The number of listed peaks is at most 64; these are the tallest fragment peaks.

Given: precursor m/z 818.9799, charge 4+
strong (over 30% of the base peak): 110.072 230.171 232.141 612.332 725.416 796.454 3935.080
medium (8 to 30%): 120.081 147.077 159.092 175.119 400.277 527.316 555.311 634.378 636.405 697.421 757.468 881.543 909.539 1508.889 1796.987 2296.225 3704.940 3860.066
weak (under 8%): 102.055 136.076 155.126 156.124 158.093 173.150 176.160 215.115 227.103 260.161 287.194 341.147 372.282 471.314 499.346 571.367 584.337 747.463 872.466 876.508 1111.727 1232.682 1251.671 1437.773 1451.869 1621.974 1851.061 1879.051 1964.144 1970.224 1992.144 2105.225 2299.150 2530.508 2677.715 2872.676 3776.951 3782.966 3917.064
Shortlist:
  [+229.1629]-STHGLAILGPENPK[+229.1629]IAK[+229.1629]DPSWIIQ (probable, 90%)
Chemical formula: C142[13C]12H249N34[15N]3O40; Calculated monoisotopic mass: 3271.8901 Da; Precursor mass error: +0.1 ppm; Matched intensity: 55%; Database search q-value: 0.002; Protein: Presequence protease, mitochondrial (PITRM1, Q5JRX3); Protein positions: 1014-1037; Organism: Homo sapiens; Stretches of unproven order: S1-H3, L8-D18, P19-I22
Interpreted peaks: 796.454 -> b6, 612.332 -> b4, 725.416 -> b5, 230.171 -> intact tag, 110.072 -> immonium H, 697.421 -> a5, 555.311 -> b3, 147.077 -> y1, 159.092 -> immonium W, 909.539 -> b7, 527.316 -> a3, 881.543 -> a7, 260.161 -> y2, 2530.508 -> b18, 1111.727 -> PK[+229.1629]IAK[+229.1629]D internal, 227.103 -> PE internal, 102.055 -> immonium E, 341.147 -> PEN internal, 584.337 -> a4

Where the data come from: The sample was sourced from Homo sapiens. Conditions of this sample: strain: iPSC line with NKX2-1 GFP and SFTPC tdTomato reporters; material: iPSC-derived alveolar epithelial type 2 cells; genotype: doxycycline-inducible KRAS G12D in AAVS1; extract: whole proteome; tmt mix: doxycycline vs vehicle. Proteolysis: trypsin. Instrument of acquisition: Q Exactive HF-X. Note that fragments of known charge are reported as if singly charged.